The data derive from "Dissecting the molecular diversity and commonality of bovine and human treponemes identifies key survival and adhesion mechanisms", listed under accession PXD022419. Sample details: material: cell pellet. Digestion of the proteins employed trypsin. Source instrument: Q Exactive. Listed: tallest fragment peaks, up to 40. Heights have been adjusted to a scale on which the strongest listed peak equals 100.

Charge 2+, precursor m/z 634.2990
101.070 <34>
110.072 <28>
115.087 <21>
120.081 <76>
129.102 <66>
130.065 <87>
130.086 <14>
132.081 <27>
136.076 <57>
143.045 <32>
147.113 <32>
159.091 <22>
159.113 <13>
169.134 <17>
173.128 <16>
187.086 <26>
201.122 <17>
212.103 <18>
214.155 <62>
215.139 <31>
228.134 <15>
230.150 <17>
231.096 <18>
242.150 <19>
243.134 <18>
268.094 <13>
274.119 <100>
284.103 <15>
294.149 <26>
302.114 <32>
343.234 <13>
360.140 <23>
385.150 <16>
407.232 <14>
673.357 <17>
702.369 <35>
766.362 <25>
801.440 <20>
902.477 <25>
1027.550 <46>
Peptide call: DWTVTEELM(ox)K (99%)
Chemical formula: C55H86N12O20S
Calculated mass: 1266.5802 Da
Precursor mass error: +2.6 ppm
Matched intensity: 41%
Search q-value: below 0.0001
Precursor neutral mass: 1266.583 Da
Residues whose order the peaks leave open: D1-W2, T3-V4, T5-E7
Peak identities:
129.102 y1-H2O
130.086 y1-NH3
147.113 y1
159.091 W immonium
230.150 y2-CH4SO
274.119 a2
284.103 b2-H2O
294.149 y2
302.114 b2
343.234 y3-CH4SO
360.140 internal TEE
385.150 b3-H2O
407.232 y3
702.369 y6-CH4SO
766.362 y6
801.440 y7-CH4SO
902.477 y8-CH4SO